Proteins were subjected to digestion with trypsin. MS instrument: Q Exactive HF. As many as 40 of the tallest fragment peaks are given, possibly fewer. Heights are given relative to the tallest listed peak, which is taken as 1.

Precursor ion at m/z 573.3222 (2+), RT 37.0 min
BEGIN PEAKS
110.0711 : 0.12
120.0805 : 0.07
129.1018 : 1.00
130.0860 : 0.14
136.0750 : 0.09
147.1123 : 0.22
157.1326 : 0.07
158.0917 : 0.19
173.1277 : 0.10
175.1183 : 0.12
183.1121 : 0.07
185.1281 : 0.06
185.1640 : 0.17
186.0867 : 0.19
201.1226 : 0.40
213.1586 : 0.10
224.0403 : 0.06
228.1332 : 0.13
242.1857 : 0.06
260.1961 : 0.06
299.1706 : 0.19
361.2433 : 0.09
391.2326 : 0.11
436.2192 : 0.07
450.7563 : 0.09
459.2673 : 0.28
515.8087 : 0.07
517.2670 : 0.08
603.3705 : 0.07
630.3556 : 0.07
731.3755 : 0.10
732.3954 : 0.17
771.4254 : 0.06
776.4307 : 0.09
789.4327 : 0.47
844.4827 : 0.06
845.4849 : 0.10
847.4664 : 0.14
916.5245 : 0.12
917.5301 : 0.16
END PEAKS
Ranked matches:
1) DLKGEIETLK, 90%
Mods: none
Chemical formula: C50H88N12O18
Monoisotopic mass: 1144.6340 Da
Cleavages seen: 7 of 9
Order taken from the database: G4-E5, I6-E7
Assigned peaks: y1 = 147.1123; y2 = 260.1961; y3 = 361.2433; y5 = 603.3705; y7 = 789.4327; y8 = 917.5301; y8++ = 459.2673; y9++ = 515.8087; y1-H2O = 129.1018; y1-NH3 = 130.0860; y2-H2O = 242.1857; y7-H2O = 771.4254; y8-NH3++ = 450.7563; a2 = 201.1226